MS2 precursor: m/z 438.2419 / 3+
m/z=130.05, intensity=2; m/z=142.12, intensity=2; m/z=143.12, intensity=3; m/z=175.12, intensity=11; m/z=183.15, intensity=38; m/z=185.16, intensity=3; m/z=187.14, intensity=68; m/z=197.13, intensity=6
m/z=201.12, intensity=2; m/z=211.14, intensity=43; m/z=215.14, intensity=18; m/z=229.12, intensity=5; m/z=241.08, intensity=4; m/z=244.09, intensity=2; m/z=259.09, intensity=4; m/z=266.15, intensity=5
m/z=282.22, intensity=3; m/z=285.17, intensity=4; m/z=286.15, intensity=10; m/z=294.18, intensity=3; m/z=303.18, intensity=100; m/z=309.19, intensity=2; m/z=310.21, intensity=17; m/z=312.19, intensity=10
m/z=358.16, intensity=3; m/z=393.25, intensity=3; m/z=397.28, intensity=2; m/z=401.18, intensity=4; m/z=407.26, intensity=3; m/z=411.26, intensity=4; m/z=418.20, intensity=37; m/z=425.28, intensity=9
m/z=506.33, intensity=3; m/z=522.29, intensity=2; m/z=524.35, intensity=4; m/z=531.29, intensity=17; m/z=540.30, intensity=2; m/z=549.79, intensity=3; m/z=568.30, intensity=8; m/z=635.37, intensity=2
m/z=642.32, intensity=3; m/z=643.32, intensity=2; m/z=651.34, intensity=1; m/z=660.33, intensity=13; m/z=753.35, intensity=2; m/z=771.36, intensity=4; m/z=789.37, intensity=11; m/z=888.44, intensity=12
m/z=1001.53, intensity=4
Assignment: TLPLVEEIDQR
Confidence: very high
PTMs: none | Chemical formula: C57H97N15O20 | Mass error: +0.3 ppm | Share of listed intensity explained: 94% | Cleavages seen: 9 of 10 | Protein match: Protein adenylyltransferase FICD (FICD, Q9BVA6) | Residues: 183-193 | Neutral mass: 1311.704 Da
Explained peaks: y1 (175.12); y2 (303.18); y3 (418.20); y4 (531.29); y4^2 (266.15); y5 (660.33); y6 (789.37); y7 (888.44); y8 (1001.53); y9^2 (549.79); b2 (215.14); b3 (312.19); b4 (425.28); b5 (524.35); y2-18 (285.17); y2-17 (286.15); y3-17 (401.18); y5-18 (642.32); y6-18 (771.36); b2-18 (197.13); b3-18 (294.18); b4-18 (407.26); b5-18 (506.33); b6-18 (635.37); a2 (187.14); a4 (397.28); internal LP-28 (183.15); internal VE-28 (201.12); internal LP (211.14); internal VE (229.12); internal EE-18 (241.08); internal DQ (244.09); internal EE (259.09); internal PLV (310.21); internal VEE (358.16); internal PLVEE (568.30)

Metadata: Biological source: Homo sapiens. Sample details: method: LC-MS/MS Q Exactive. For digestion, trypsin was used. Method used for fragmentation: HCD.